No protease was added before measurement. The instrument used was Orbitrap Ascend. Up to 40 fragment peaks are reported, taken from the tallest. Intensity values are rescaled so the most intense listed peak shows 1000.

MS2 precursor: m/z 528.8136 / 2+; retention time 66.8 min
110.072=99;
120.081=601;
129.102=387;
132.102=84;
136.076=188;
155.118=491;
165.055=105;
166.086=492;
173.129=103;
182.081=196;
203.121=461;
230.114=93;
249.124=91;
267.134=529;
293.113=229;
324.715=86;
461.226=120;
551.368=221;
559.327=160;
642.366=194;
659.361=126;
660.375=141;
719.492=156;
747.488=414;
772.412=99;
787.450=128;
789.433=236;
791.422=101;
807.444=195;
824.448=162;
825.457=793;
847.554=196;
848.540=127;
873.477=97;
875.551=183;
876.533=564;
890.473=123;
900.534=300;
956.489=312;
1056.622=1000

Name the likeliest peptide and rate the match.
GVLKIQVHY
Reliability: 0.99

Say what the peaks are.
precursor 1056.622; a2 129.102; y7 900.534; a8 847.554; y1 182.081; imm. Y 136.076; b8 875.551; y6 787.450; y5 659.361; imm. H 110.072

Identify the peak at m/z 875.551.
The peak at m/z 875.551 is the ion b8, which here means the first 8 residues (GVLKIQVH), charge 1+.

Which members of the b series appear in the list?
b8.

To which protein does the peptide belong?
F-actin-capping protein subunit alpha-1 (CAPZA1, P52907), residues 190 to 198.